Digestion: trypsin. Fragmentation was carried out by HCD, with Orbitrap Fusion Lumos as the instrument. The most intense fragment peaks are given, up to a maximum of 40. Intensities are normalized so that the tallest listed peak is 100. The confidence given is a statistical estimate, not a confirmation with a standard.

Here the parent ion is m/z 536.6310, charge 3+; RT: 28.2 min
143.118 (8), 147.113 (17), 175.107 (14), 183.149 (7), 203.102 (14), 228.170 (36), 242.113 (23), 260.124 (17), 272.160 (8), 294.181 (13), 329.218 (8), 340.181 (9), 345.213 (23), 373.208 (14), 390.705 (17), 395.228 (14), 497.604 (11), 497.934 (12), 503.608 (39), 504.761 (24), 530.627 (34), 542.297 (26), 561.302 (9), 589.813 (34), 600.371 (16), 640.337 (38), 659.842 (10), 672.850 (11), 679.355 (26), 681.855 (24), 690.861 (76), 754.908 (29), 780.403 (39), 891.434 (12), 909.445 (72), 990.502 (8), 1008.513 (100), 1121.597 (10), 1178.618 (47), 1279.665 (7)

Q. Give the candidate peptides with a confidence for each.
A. VKTTGIVETHFTFK
Conf.: 99%
Not ruled out: -

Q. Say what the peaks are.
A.
| m/z | ion |
|---|---|
| 147.113 | y1 |
| 175.107 | int. TT-CO |
| 203.102 | int. TT |
| 228.170 | b2 |
| 242.113 | int. TTG-H2O |
| 260.124 | int. TTG |
| 272.160 | int. TGI |
| 294.181 | y2 |
| 329.218 | b3 |
| 340.181 | y5^2 |
| 373.208 | int. TTGI |
| 390.705 | y6^2 |
| 395.228 | y3 |
| 503.608 | y13^3 |
| 504.761 | y8^2 |
| 530.627 | precursor-H2O^3 |
| 542.297 | y4 |
| 561.302 | y9^2 |
| 589.813 | y10^2 |
| 600.371 | b6 |
| 640.337 | y11^2 |
| 679.355 | y5 |
| 681.855 | y12-H2O^2 |
| 690.861 | y12^2 |
| 754.908 | y13^2 |
| 780.403 | y6 |
| 891.434 | y7-H2O |
| 909.445 | y7 |
| 990.502 | y8-H2O |
| 1008.513 | y8 |
| 1121.597 | y9 |
| 1178.618 | y10 |
| 1279.665 | y11 |